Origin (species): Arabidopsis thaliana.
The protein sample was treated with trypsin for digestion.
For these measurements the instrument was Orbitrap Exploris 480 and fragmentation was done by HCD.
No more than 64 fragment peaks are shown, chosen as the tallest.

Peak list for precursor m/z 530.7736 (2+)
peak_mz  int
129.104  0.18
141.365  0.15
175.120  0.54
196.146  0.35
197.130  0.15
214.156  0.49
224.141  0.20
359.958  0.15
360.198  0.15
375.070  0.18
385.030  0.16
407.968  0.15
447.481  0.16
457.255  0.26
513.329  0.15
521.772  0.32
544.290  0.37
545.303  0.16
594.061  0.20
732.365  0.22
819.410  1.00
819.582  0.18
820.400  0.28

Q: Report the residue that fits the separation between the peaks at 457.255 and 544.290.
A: Peak-to-peak difference 87.035; matches serine (S), residue mass 87.032.

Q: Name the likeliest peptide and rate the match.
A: QISSTSPANR
Match probability: 99%

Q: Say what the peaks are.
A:
819.410	y8
175.120	y1
214.156	a2
544.290	y5
521.772	parent-H2O²⁺
457.255	y4
732.365	y7
224.141	b2-H2O
360.198	y3

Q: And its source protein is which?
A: Protein TIME FOR COFFEE (TIC, Q94KE2), residues 242 to 251; the same sequence is also encoded elsewhere (other genes: 4).

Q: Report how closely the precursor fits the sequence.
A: We calculate m/z 530.7727, so the error is +1.7 ppm.

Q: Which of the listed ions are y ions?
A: y1, y3, y4, y5, y7 and y8.

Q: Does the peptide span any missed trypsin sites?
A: No missed sites.